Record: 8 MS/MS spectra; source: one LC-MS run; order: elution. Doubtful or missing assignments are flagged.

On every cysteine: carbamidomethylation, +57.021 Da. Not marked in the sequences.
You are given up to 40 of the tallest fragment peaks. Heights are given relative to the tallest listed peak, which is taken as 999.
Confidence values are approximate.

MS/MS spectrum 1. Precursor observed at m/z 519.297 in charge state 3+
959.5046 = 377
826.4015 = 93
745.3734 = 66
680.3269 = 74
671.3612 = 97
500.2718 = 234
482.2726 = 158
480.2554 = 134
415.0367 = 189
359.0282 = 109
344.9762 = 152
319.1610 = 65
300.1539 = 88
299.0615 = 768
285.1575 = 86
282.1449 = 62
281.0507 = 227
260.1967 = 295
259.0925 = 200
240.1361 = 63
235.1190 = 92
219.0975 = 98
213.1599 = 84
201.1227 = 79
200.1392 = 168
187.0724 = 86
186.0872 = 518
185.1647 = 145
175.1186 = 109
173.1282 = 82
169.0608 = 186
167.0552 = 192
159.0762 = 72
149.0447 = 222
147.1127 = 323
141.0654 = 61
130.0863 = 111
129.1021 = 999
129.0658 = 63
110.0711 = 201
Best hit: GQVLAKPGSVHPHKT
Estimated confidence: 0.80
Alternative assignments: something else (0.20)
Precursor neutral mass: 1554.869 Da
Matched peaks: 482.2726 is y4+; 959.5046 is y9+; 480.2554 is y9++; 186.0872 is b2+; 285.1575 is b3+; 169.0608 is b2-NH3+; 500.2718 is internal-HPHK; 110.0711 is Imm-H

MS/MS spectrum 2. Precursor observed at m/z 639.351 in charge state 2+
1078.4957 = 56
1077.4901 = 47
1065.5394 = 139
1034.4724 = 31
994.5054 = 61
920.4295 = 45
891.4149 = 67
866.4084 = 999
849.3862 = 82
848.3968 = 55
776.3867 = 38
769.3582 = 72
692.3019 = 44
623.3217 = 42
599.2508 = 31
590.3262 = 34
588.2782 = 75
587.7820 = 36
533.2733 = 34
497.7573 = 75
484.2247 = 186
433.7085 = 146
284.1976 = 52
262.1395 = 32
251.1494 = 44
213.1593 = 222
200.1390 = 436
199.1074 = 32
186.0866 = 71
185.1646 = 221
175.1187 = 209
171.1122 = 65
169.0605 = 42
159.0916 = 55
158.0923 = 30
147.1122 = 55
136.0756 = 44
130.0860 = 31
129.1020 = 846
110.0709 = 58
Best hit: LVAKPGLDGHDR
Estimated confidence: 0.99
Elemental formula: C55H92N18O17 | Share of listed intensity explained: 64% | Cleavages seen: 7 of 11 | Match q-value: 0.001 | Precursor neutral mass: 1276.687 Da | Peptide ends: one end was not made by the enzyme
Matched peaks: 175.1187 is y1+; 484.2247 is y4+; 599.2508 is y5+; 769.3582 is y7+; 866.4084 is y8+; 433.7085 is y8++; 994.5054 is y9+; 497.7573 is y9++; 1065.5394 is y10+; 533.2733 is y10++; 213.1593 is b2+; 284.1976 is b3+; 158.0923 is y1-NH3+; 848.3968 is y8-H2O+; 849.3862 is y8-NH3+; 185.1646 is a2+; 171.1122 is internal-VA; 200.1390 is internal-AK; 110.0709 is Imm-H

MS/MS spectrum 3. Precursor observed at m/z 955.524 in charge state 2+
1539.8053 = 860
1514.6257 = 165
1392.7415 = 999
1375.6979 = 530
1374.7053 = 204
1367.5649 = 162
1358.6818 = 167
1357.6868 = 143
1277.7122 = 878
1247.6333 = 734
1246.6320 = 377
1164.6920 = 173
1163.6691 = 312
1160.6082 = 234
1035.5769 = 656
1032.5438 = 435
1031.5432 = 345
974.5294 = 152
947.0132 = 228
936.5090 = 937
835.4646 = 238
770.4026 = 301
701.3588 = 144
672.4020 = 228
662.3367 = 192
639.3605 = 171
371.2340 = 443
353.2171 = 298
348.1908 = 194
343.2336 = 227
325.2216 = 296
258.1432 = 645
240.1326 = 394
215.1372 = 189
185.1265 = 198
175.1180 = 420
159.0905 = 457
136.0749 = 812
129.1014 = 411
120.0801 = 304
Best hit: VGTIFN[Deamidated]NKVTYSTLPVR
Estimated confidence: 0.99
Elemental formula: C87H140N22O26 | Share of listed intensity explained: 62% | Cleavages seen: 10 of 16 | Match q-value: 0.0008 | Precursor neutral mass: 1909.033 Da
Matched peaks: 175.1180 is y1+; 672.4020 is y6+; 835.4646 is y7+; 936.5090 is y8+; 1035.5769 is y9+; 1163.6691 is y10+; 1277.7122 is y11+; 639.3605 is y11++; 1392.7415 is y12+; 258.1432 is b3+; 974.5294 is b9+; 1539.8053 is b14+; 770.4026 is b14++; 240.1326 is b3-H2O+; 353.2171 is b4-H2O+; 129.1014 is a2+; 947.0132 is p-NH3++; 215.1372 is internal-TI; 120.0801 is Imm-F; 136.0749 is Imm-Y

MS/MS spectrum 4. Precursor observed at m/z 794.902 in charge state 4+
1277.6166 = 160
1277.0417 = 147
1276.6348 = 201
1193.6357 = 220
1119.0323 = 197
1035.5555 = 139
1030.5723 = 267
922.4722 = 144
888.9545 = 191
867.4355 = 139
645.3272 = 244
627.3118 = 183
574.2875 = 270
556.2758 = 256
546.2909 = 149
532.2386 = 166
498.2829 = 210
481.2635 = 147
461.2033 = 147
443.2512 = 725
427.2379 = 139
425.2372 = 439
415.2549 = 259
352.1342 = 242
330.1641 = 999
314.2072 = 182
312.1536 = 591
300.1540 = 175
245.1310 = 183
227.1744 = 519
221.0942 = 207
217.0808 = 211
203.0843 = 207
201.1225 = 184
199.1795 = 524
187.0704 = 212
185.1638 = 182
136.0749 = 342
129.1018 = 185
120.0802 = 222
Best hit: ILIGEVTN[Deamidated]VDESEPFAHEKLSPTLAM[Oxidation]YR
Estimated confidence: 0.35
Alternative assignments: ILIGEVTNVDESEPFAHEKLSPTLAM[Oxidation]YR selected as M+1 (0.25); something else (0.40)
Precursor neutral mass: 3175.579 Da
Matched peaks, taking the likeliest candidate: 867.4355 is y7+; 888.9545 is y15++; 1119.0323 is y19++; 227.1744 is b2+; 199.1795 is a2+; 300.1540 is internal-IGE; 312.1536 is internal-EVT-H2O; 330.1641 is internal-EVT; 461.2033 is internal-SEPF; 120.0802 is Imm-F; 136.0749 is Imm-Y

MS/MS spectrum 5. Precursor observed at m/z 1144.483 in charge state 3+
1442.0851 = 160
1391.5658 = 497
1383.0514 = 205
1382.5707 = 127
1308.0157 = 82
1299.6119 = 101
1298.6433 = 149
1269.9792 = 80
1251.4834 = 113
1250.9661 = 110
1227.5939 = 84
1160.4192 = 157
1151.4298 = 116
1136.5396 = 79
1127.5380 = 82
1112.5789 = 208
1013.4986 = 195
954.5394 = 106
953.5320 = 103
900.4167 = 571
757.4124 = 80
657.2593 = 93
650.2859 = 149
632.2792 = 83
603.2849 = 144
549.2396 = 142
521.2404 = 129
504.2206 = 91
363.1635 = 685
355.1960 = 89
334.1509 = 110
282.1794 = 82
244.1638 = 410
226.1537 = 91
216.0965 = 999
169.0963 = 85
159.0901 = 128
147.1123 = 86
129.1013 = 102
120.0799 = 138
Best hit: TNFWTPALAEASGEGCQCDADVLPAEACQPK plus a calcium ion in place of two protons (+37.947 Da), site not determined
Estimated confidence: 0.40
Alternative assignments: something else (0.60)
Precursor neutral mass: 3430.427 Da
Matched peaks: 147.1123 is y1+; 244.1638 is y2+; 603.2849 is y5+; 900.4167 is y8+; 1013.4986 is y9+; 1112.5789 is y10+; 1227.5939 is y11+; 1298.6433 is y12+; 1250.9661 is y23++; 1391.5658 is y26++; 1442.0851 is y27++; 216.0965 is b2+; 363.1635 is b3+; 549.2396 is b4+; 650.2859 is b5+; 129.1013 is y1-H2O+; 226.1537 is y2-H2O+; 355.1960 is y3-NH3+; 1382.5707 is y26-H2O++; 1383.0514 is y26-NH3++; 632.2792 is b5-H2O+; 169.0963 is internal-PA; 282.1794 is internal-PAL; 334.1509 is internal-FW; 657.2593 is internal-PAEACQ; 120.0799 is Imm-F; 159.0901 is Imm-W

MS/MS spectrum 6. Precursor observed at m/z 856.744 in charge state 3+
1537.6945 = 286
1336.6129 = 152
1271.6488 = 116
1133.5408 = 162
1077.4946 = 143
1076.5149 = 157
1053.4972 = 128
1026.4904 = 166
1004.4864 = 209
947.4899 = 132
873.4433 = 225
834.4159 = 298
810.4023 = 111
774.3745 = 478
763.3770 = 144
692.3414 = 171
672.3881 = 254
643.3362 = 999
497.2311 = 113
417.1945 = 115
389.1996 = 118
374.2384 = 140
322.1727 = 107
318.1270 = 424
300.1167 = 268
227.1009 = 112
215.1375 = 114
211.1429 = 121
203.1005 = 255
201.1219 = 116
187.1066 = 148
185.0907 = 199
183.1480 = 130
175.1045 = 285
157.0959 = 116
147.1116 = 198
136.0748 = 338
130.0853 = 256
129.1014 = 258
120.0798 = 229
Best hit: TTDVTGTIELPEGVEMVMPGDNIK, carrying a sodium ion in place of a proton (+21.982 Da) at an undetermined site
Estimated confidence: 0.90
Precursor neutral mass: 2567.210 Da
Matched peaks: 147.1116 is y1+; 374.2384 is y3+; 643.3362 is y6+; 322.1727 is y6++; 774.3745 is y7+; 873.4433 is y8+; 1004.4864 is y9+; 1133.5408 is y10+; 1537.6945 is y14+; 1076.5149 is y20++; 203.1005 is b2+; 318.1270 is b3+; 417.1945 is b4+; 1336.6129 is b13+; 129.1014 is y1-H2O+; 130.0853 is y1-NH3+; 185.0907 is b2-H2O+; 300.1167 is b3-H2O+; 175.1045 is a2+; 389.1996 is a4+; 157.0959 is internal-GV; 183.1480 is internal-LP-CO; 201.1219 is internal-VT; 211.1429 is internal-LP; 215.1375 is internal-TI; 497.2311 is internal-PGDNI

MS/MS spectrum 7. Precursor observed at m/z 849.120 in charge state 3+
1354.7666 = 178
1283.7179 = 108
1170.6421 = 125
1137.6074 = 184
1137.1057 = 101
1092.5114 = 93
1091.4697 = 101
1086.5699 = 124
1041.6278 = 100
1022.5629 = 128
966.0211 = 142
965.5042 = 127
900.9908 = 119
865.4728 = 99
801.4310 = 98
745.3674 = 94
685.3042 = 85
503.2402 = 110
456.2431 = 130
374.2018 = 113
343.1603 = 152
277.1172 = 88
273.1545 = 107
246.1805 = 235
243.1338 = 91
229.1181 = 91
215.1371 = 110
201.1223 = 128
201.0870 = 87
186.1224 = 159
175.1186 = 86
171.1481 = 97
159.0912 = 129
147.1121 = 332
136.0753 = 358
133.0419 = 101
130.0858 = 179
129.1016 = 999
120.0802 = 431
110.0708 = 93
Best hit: no reliable match
Precursor neutral mass: 2544.338 Da

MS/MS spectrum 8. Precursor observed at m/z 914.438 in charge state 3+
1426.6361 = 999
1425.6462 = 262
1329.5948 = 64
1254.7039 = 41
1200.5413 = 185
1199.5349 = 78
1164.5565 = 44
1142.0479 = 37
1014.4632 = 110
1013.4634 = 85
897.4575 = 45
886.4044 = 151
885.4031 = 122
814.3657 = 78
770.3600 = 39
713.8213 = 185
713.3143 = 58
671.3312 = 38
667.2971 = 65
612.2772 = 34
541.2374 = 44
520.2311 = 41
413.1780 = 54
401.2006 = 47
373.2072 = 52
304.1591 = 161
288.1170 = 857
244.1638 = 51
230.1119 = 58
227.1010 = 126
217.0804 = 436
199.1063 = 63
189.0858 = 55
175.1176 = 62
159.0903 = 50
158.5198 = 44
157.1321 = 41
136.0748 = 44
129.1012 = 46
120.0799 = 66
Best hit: unidentified
Precursor neutral mass: 2740.292 Da

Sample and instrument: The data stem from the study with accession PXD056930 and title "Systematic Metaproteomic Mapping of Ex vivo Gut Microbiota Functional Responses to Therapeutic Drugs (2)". Conditions of this sample: organism: human gut metagenome; material: feces (ex vivo cultured gut microbiota). Digestion of the proteins employed trypsin. For these measurements the instrument was Orbitrap Exploris 480 and fragmentation was done by HCD.